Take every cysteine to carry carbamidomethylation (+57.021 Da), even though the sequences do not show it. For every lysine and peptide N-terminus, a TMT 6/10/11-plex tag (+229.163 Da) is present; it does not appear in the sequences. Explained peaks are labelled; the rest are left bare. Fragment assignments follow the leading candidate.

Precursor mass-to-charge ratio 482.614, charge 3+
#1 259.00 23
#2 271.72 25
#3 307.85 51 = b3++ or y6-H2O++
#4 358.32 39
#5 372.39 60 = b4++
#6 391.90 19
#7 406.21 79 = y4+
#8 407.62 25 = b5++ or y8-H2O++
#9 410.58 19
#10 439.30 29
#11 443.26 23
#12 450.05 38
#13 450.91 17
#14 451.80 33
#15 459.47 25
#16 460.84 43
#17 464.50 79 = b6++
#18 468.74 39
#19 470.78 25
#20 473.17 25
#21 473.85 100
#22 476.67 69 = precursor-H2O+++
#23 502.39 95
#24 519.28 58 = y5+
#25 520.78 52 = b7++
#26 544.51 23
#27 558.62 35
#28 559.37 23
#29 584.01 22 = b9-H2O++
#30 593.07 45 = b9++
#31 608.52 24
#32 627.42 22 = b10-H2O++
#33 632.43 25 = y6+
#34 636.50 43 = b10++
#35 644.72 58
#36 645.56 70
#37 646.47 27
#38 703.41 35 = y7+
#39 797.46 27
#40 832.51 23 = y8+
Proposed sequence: LRDEALLGSSR (confidence 0.99)
PTMs: only the fixed ones
Molecular formula: C58[13C]4H109N18[15N]O20
Theoretical neutral mass: 1444.8201 Da
Backbone bonds with an ion: 7 of 10
From protein: Signal-transducing adaptor protein 2 (Stap2, Q8R0L1)
Position in protein: 71-81
Order taken from the database: L1-D3, G8-S9

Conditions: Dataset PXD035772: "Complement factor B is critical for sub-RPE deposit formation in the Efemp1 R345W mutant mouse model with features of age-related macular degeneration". Source organism: Mus musculus. Whole eyes minus lens; reduction, alkylation, ethanol-chloroform precipitation, trypsin digestion, TMT11 labelling, pooled, high-pH reversed-phase fractionation into 12 fractions, SPS-MS3 on Orbitrap Fusion Lumos. Proteins were cut into peptides with trypsin. Instrument: Orbitrap Fusion Lumos (fragmentation by CID). The fragment scans are low resolution (about ±0.5 m/z).